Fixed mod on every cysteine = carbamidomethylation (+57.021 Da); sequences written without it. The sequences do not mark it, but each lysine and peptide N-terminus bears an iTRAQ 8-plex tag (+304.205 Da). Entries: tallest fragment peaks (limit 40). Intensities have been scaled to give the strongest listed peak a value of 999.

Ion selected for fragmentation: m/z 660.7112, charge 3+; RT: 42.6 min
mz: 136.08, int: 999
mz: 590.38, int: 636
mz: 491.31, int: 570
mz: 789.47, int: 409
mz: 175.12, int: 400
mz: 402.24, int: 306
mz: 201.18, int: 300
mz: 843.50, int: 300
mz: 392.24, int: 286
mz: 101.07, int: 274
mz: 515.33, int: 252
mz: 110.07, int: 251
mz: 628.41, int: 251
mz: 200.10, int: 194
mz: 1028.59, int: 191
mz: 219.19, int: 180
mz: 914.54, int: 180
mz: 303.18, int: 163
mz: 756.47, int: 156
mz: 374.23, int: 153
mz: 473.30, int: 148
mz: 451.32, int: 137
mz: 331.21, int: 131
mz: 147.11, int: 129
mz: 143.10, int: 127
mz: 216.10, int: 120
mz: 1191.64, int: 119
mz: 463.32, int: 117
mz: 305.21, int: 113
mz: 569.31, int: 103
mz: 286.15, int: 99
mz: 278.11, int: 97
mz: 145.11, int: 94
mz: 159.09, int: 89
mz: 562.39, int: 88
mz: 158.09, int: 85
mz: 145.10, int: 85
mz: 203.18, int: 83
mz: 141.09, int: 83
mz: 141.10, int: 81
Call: SVVAQYNASQLIVQR
Confidence in the match: almost certain
Mods: only the fixed ones; Calculated mass: 1979.1107 Da; Precursor mass error: +0.6 ppm; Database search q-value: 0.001; Observed mass: 1979.112 Da
Ion assignments:
| m/z | ion |
|---|---|
| 136.08 | imm Y |
| 590.38 | b3 |
| 491.31 | b2 |
| 789.47 | b5 |
| 175.12 | y1 |
| 402.24 | y3 |
| 843.50 | y7 |
| 392.24 | b1 |
| 101.07 | imm Q |
| 515.33 | y4 |
| 628.41 | y5 |
| 200.10 | int AQ |
| 1028.59 | y9 |
| 914.54 | y8 |
| 303.18 | y2 |
| 756.47 | y6 |
| 473.30 | b2-H2O |
| 216.10 | int SQ |
| 1191.64 | y10 |
| 463.32 | a2 |
| 305.21 | tag ion |
| 286.15 | y2-NH3 |
| 278.11 | int YN |
| 562.39 | a3 |
| 158.09 | y1-NH3 |

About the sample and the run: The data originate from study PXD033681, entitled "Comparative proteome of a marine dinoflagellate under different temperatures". Source species: Prorocentrum donghaiense. Recorded for this sample: material: cells; medium: K medium in filtered seawater (30 psu); itraq mix: 19, 22, 25 and 28 °C, two biological replicates each. enzyme=trypsin. Acquisition details: instrument Q Exactive, fragmentation HCD.